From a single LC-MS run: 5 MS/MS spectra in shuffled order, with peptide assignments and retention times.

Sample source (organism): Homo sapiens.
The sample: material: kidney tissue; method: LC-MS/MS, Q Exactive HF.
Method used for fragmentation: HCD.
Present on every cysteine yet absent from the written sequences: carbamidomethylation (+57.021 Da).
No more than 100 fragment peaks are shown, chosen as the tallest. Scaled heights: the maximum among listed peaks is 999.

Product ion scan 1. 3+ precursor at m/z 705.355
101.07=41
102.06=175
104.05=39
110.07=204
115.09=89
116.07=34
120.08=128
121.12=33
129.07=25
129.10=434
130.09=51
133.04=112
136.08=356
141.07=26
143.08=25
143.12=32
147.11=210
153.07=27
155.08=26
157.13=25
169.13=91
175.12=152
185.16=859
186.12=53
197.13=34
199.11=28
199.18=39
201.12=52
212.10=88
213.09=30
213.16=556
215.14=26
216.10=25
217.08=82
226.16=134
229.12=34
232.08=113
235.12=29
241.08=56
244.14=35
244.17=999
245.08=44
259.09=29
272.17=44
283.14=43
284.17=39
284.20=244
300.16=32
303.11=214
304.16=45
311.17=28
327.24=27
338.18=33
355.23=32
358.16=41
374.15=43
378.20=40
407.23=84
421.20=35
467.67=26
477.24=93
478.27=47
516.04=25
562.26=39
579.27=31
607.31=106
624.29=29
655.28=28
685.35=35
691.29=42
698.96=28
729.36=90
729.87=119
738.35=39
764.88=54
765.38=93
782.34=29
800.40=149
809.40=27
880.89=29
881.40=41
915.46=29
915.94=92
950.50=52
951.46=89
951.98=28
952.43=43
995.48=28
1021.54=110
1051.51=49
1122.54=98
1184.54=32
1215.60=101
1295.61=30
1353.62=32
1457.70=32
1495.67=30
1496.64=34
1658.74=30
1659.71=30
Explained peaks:
y2 244.17
a2 185.16
b2 213.16
y1-H2O 129.10
Imm-Y 136.08
b3 284.20
int(AAC) 303.11
y1 147.11
Imm-H 110.07
Imm-E 102.06
y16++ 800.40
y2-H2O 226.16
y14++ isotope 729.87
int(AC) 232.08
Imm-C(cam) 133.04
y9 1021.54
y5 607.31
y11 1215.60
y15++ isotope 765.38
y18++ 915.94
y14++ 729.36
int(AA-CO) 115.09
y19++ 951.46
y3 407.23
y15++ 764.88
int(VE-CO) 201.12
y8 950.50
y1-NH3 130.09
y4 478.27
y5++ 304.16
int(AACA) 374.15
Imm-Q 101.07
Imm-M 104.05
int(VE) 229.12
int(VEA) 300.16
b4 355.23
y14 1457.70
b14 1295.61
a4 327.24
int(AG) 129.07
int(AA) 143.08
Likeliest peptide: LVAACAAGGQGHAMIVEAYPK
Probability correct: 99%
tR = 50.3 min

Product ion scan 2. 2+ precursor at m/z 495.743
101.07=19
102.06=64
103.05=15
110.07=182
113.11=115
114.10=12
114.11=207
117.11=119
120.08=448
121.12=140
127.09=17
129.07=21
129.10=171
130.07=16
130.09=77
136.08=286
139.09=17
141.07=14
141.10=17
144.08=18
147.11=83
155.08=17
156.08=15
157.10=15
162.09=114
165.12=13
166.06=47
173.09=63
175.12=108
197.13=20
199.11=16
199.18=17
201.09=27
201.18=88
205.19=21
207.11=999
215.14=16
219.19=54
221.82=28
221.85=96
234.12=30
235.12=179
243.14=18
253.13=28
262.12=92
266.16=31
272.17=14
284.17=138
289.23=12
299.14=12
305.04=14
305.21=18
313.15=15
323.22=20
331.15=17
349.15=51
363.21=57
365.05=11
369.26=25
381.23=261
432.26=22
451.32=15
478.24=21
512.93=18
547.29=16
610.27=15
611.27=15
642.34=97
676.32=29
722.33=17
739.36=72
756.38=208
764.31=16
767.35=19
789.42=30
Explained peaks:
a2 207.11
Imm-F 120.08
y3 381.23
y6 756.38
Imm-H 110.07
y1-H2O 129.10
y2 284.17
y5 642.34
int(FN) 262.12
y1 147.11
y1-NH3 130.09
y6-NH3 739.36
y3-H2O 363.21
b3 349.15
y2-H2O 266.16
int(FN-CO) 234.12
y4-NH3 478.24
b5 610.27
Likeliest peptide: SFNFNPHK
Probability correct: 98%
tR = 36.1 min

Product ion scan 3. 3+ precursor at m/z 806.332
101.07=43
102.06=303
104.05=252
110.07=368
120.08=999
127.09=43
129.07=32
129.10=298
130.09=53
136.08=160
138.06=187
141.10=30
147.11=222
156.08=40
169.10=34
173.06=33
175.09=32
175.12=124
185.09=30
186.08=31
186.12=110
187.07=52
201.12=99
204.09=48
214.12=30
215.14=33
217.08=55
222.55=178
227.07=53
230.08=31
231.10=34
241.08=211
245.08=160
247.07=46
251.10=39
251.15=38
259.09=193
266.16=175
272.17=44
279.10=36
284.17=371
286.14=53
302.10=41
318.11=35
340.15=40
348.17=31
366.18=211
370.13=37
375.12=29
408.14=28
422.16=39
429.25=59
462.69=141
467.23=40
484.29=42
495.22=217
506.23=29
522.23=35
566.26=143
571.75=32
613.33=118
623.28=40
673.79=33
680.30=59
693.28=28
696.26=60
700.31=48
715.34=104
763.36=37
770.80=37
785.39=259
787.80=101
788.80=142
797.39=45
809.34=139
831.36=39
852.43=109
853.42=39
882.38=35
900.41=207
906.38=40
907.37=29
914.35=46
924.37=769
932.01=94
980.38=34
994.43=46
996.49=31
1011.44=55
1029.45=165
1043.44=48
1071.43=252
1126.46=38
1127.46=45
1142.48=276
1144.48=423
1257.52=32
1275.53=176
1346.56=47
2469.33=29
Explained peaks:
Imm-F 120.08
b9 924.37
y10 1144.48
y2 284.17
Imm-H 110.07
Imm-E 102.06
y1-H2O 129.10
b11 1142.48
y7 785.39
b10 1071.43
Imm-M 104.05
y1 147.11
b4 495.22
b3 366.18
y8 900.41
y11 1275.53
y2-H2O 266.16
y9 1029.45
int(ED) 245.08
b5 566.26
b9++ 462.69
b8 809.34
y5 613.33
a2 201.12
b7 680.30
y9-H2O 1011.44
int(ES) 217.08
y1-NH3 130.09
int(ED-H2O) 227.07
int(GE) 187.07
a10 1043.44
y12 1346.56
int(MD) 247.07
y10-NH3 1127.46
int(AG-CO) 101.07
y4 484.29
int(GED) 302.10
b6 623.28
a4 467.23
int(LH) 251.15
y10-H2O 1126.46
int(AMD) 318.11
int(DG) 173.06
y12++ 673.79
int(AG) 129.07
y11-H2O 1257.52
b11++ 571.75
b3-H2O 348.17
y9-H2O++ 506.23
Likeliest peptide: DLHEAGGEDFAMDEDGDESIHK
Probability correct: 99%
tR = 45.5 min

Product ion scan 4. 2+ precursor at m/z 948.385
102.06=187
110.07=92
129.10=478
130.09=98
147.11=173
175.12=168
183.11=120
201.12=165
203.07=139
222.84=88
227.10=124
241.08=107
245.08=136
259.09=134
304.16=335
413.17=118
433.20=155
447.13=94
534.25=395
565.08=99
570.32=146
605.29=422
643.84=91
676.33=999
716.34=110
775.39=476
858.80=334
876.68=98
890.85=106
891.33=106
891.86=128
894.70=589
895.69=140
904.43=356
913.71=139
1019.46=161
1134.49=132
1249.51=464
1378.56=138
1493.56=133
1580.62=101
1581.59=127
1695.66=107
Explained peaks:
y6 676.33
y7 775.39
y11 1249.51
y5 605.29
y4 534.25
y8 904.43
y2 304.16
Imm-E 102.06
y1 175.12
b2 201.12
y9 1019.46
y3 433.20
int(SD) 203.07
y12 1378.56
int(DE) 245.08
int(EE) 259.09
y10 1134.49
y16++ 891.86
b2-H2O 183.11
int(EE-H2O) 241.08
y15 1695.66
y14 1580.62
int(DSDE) 447.13
Likeliest peptide: LSDSDEDDDEVAATEER
Probability correct: 99%
tR = 33.4 min

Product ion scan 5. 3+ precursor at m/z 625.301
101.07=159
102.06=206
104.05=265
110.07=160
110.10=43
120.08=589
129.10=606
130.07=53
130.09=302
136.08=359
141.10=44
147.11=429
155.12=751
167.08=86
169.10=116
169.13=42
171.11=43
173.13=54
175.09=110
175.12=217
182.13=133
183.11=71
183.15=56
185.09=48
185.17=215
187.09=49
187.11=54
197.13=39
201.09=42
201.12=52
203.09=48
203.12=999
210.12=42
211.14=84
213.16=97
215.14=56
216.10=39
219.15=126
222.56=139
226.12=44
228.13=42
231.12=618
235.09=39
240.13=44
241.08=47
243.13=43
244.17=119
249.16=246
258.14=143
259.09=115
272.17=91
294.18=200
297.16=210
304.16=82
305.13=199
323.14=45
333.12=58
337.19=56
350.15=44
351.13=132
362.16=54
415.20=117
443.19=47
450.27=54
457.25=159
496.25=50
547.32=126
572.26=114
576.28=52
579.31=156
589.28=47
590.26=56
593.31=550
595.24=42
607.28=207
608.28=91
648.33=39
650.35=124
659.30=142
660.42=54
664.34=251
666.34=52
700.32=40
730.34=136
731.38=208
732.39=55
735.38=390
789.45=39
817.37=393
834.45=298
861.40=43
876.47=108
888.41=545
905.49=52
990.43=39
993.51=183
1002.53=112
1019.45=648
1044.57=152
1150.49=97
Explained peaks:
y9 1019.45
y1-H2O 129.10
Imm-F 120.08
y8 888.41
y1 147.11
y7 817.37
Imm-Y 136.08
y1-NH3 130.09
Imm-M 104.05
y2 294.18
b9-CH4SO 993.51
Imm-H 110.07
y3 457.25
y5 659.30
y6 730.34
y4 572.26
y15+++ 576.28
b13-H2O++ 700.32
Likeliest peptide: FPVHRAM(ox)MASASDYFK
Probability correct: 85%
Alternatives: FPVHRAMM(ox)ASASDYFK [5%]
Same sequence; the site is what is uncertain.
tR = 58.3 min